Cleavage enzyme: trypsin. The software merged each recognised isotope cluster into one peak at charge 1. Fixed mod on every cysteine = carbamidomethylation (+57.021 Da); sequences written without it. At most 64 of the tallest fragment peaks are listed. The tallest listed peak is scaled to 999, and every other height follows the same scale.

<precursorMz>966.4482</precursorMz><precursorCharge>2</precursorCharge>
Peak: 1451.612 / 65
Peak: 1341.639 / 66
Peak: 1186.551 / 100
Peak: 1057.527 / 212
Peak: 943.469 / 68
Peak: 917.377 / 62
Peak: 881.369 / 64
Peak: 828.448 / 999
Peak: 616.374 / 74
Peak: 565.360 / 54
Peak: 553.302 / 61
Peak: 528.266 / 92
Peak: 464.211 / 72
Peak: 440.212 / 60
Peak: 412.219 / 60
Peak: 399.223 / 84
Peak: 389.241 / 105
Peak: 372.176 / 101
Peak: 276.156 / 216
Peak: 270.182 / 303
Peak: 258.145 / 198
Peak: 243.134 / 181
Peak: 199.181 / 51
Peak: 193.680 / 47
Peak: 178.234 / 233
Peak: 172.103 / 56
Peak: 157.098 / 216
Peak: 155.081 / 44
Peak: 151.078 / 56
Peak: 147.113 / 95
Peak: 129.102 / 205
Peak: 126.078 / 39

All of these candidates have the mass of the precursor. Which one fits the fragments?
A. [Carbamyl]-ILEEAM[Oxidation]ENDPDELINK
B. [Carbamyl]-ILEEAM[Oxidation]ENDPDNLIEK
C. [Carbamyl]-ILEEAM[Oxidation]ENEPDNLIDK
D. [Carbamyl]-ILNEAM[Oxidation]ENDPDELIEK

B fits best.

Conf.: 0.90
Peaks accounted for: a1 = 129.102 | y1 = 147.113 | b1 = 157.098 | int LE = 243.134 | y2-H2O = 258.145 | b2 = 270.182 | y2 = 276.156 | int LEE = 372.176 | y3 = 389.241 | b3 = 399.223 | int PDNL = 440.212 | b4 = 528.266 | int PDNLI = 553.302 | y5 = 616.374 | y7 = 828.448 | y8 = 943.469 | y9 = 1057.527 | y10 = 1186.551